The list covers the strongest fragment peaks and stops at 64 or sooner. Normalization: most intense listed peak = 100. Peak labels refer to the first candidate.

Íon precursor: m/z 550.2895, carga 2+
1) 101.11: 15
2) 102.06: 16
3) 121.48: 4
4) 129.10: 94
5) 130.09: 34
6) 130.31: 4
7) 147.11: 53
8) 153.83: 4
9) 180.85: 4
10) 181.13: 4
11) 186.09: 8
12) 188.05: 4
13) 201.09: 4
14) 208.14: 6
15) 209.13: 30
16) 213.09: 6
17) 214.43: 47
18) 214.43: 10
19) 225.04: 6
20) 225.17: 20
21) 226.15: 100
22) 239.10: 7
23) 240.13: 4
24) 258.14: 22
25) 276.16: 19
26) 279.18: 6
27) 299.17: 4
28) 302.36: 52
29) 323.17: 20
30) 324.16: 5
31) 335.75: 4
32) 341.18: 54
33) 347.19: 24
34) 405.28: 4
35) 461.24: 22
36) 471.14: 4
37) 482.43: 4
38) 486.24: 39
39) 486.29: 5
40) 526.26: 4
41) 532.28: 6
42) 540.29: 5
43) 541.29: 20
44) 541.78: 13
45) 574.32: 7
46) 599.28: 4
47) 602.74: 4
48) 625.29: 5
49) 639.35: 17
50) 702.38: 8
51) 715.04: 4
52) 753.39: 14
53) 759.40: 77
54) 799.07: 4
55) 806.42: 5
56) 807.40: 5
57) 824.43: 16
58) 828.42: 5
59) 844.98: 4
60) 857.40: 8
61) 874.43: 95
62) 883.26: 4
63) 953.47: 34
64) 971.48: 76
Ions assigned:
ion	m/z
y1	147.11
y2	276.16
y3	347.19
y4	461.24
y5	574.32
y7	702.38
y8	759.40
y9	874.43
y10	971.48
y10^2+	486.24
b2	226.15
b3	341.18
b6	526.26
b7	639.35
b8	753.39
b9	824.43
b10	953.47
y1-H2O	129.10
y1-NH3	130.09
y2-H2O	258.14
y9-NH3	857.40
b2-H2O	208.14
b2-NH3	209.13
b3-H2O	323.17
b3-NH3	324.16
b9-H2O	806.42
b9-NH3	807.40
a1	101.11
precursor-H2O^2+	541.29
precursor-NH3^2+	541.78
internal NA	186.09
internal AE	201.09
internal PN[+0.9840]	213.09
internal AIN	299.17
immonium E	102.06
Proposed sequence: KPN[+0.9840]GGAINAEK - confident, 99%
Formula: C46H78N14O17
Calculated mass: 1098.5669 Da
Explained intensity: 80%
Cleavages seen: 9 of 10
Protein: Dihydrolipoyl dehydrogenase (lpdA, A0AAN5R582)
Taxon: Legionella pneumophila
Precursor neutral mass: 1098.564 Da
Residues whose order the peaks leave open: G5-A6

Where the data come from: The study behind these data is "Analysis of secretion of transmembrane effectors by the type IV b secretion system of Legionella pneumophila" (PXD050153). The sample analysed here came from Legionella pneumophila. Digestion of the proteins employed trypsin. Note that the data were acquired on Q Exactive with HCD fragmentation.